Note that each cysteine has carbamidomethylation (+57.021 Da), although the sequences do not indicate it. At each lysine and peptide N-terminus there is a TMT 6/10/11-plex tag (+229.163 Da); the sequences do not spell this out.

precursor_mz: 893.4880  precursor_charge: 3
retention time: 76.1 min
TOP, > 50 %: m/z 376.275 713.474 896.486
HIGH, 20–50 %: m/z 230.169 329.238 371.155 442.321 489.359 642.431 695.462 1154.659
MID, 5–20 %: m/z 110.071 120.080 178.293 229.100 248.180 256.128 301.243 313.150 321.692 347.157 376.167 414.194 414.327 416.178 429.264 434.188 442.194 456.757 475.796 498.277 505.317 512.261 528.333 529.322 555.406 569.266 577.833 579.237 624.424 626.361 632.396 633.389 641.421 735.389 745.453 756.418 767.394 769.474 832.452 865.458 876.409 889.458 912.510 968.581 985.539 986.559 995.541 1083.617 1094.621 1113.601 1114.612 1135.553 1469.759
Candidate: VIISAPSADAPMFVM(ox)GVNQEK (leaning, 65%); alternatively VIISAPSADAPM(ox)FVMGVNQEK (doubtful, 25%)
These differ only in where the modification sits.
Protein: glyceraldehyde-3-phosphate dehydrogenase (phosphorylating) (Gm6498, Q8BJ40)
Species: Mus musculus
Fragment ions (best match): 120.08 imm F, 229.10 int(PM), 230.17 intact tag, 256.13 int(SAP), 301.24 a1, 329.24 b1, 371.16 int(PSAD), 376.17 int(PMF), 376.28 y1, 414.33 a2, 442.19 int(PSADA), 442.32 b2, 505.32 y2, 555.41 b3, 624.42 b4-H2O, 642.43 b4, 695.46 b5-H2O, 713.47 b5, 1083.62 b9, 1154.66 b10

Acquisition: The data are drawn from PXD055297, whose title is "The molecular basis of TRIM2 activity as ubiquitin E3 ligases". The study's record names Homo sapiens and Mus musculus. Conditions of this sample: method: TMT isobaric labelling, high pH reversed-phase fractionation, nanoLC-MS/MS DDA; fraction: fraction 11. Digestion protease: trypsin. Fragmentation = HCD.